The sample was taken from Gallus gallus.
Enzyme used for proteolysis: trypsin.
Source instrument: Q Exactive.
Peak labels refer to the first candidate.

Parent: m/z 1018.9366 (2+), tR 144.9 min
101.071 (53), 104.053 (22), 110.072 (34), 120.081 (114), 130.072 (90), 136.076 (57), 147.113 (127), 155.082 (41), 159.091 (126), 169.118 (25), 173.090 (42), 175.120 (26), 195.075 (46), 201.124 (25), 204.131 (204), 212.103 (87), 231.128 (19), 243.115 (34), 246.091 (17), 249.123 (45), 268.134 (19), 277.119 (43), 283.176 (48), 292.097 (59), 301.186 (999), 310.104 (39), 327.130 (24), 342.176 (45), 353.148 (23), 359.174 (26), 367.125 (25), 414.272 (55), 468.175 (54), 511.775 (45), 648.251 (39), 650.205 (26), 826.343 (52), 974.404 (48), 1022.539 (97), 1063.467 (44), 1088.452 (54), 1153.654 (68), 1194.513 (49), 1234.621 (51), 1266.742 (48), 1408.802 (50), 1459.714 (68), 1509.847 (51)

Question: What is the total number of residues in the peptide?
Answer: 18 residues long.

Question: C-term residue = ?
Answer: The residue is lysine (K).

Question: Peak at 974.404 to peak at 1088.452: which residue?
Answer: They sit 114.048 apart, and that matches asparagine (N) (residue mass 114.043).

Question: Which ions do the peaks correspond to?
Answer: 104.053 imm. M; 147.113 y1; 155.082 int. PG; 159.091 imm. W; 195.075 b2-17; 204.131 y2; 212.103 b2; 246.091 int. MN; 283.176 y3-18; 301.186 y3; 310.104 b3-17; 327.130 b3; 359.174 int. MNL; 367.125 b4-17; 414.272 y4; 468.175 b5-17; 826.343 b8-17; 974.404 b9; 1063.467 y9; 1088.452 b10; 1194.513 y10

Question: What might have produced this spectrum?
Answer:
- NPDGTMNLMNWEC[+45.9877]AIPGK, 0.99

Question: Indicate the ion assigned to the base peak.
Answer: That's y3 at m/z 301.186, in other words the last 3 residues (PGK), charge 1+.

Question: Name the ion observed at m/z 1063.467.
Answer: Peak m/z 1063.467 -> y9: the last 9 residues (NWECAIPGK), charge 1+.